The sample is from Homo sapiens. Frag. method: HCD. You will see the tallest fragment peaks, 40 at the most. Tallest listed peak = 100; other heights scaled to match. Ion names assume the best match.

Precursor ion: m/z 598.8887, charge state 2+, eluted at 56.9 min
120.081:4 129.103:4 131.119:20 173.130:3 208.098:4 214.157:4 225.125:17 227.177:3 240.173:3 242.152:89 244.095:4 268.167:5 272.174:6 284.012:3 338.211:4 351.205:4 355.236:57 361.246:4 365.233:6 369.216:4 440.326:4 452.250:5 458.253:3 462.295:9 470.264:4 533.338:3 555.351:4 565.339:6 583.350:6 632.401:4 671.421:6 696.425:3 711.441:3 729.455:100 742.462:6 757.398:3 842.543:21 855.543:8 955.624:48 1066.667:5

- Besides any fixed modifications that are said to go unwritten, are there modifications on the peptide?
  No modifications to list.

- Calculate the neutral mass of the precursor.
  1195.763 Da, found by subtracting 1.00728 from the m/z and multiplying the difference by 2.

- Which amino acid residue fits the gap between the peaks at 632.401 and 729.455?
  The match is proline (P): gap 97.054, residue mass 97.053.

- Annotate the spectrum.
  129.103 (y1-H2O); 214.157 (a2); 225.125 (b2-NH3); 227.177 (int LL); 242.152 (b2); 268.167 (int LPG); 338.211 (b3-NH3); 355.236 (b3); 361.246 (y3); 365.233 (y7(2+)); 369.216 (int PGIT); 462.295 (y4); 470.264 (int PGITT); 533.338 (y10-H2O(2+)); 583.350 (int PGITTL); 632.401 (y6); 711.441 (y7-H2O); 729.455 (y7); 842.543 (y8); 955.624 (y9); 1066.667 (y10-NH3)

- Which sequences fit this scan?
  LQLLPGITTLK (confidence 99%)

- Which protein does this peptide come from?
  PiggyBac transposable element-derived protein 1 (PGBD1, Q96JS3), residues 159 to 169.

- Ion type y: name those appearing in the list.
  y3, y4, y6, y7, y8 and y9.

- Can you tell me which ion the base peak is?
  At m/z 729.455 the ion is y7, which denotes the last 7 residues (PGITTLK), charge 1+.

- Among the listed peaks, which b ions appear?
  b2 and b3.